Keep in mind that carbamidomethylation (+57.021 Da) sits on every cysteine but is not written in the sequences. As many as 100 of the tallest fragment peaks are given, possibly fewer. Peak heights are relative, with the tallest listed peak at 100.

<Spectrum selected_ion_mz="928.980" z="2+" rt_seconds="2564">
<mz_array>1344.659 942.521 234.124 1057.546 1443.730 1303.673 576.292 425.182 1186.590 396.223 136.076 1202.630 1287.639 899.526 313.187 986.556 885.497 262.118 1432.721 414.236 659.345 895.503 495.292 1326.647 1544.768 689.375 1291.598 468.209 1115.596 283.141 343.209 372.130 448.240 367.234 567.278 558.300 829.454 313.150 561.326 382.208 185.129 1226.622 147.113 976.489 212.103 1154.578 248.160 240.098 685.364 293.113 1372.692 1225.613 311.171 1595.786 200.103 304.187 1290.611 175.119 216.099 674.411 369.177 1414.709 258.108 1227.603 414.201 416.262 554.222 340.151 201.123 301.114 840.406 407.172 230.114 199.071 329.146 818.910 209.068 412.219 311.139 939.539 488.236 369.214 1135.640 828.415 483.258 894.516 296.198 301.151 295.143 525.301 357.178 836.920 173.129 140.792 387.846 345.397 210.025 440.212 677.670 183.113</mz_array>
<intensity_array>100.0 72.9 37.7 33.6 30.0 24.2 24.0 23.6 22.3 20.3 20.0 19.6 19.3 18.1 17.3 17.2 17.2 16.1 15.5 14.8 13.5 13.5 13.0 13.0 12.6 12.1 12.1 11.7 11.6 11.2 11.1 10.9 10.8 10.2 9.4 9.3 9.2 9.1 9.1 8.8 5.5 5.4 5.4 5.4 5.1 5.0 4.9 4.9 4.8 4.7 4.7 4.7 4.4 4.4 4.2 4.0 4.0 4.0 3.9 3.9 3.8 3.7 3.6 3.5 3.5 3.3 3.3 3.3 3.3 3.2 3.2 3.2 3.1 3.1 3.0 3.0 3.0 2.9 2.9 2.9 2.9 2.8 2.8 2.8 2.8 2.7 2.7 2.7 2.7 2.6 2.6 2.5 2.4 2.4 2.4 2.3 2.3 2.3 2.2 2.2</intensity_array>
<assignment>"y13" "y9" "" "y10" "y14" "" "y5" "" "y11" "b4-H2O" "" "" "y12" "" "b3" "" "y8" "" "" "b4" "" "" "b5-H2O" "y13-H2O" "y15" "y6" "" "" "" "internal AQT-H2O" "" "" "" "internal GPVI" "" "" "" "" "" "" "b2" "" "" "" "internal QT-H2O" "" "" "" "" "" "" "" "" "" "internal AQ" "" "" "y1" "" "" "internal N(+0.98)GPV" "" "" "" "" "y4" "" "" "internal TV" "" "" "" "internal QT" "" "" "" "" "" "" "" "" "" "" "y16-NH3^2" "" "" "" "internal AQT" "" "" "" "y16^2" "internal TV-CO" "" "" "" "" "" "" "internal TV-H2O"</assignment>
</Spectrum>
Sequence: IAQTVGTEN(+0.98)GPVICGLAR 99%
Explained intensity: 49%
Source protein: 2-isopropylmalate synthase (leuA, P48576)
Location: 64-81
Taxon: Synechocystis sp.

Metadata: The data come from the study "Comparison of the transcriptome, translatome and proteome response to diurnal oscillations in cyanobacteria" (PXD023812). Species of origin: Synechocystis sp. PCC 6803 substr. GT-I. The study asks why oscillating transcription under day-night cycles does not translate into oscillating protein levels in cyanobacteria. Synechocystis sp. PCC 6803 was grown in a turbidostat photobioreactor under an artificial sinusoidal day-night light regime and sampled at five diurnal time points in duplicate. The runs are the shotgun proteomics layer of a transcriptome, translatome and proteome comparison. Sample conditions: strain: PCC 6803 substrain GT-I; material: cells; medium: BG-11; setting: turbidostat photobioreactor, artificial day-night light regime, 7% CO2. Protein cleavage by trypsin. Peptides were fragmented with HCD and the spectra were recorded on Q Exactive HF.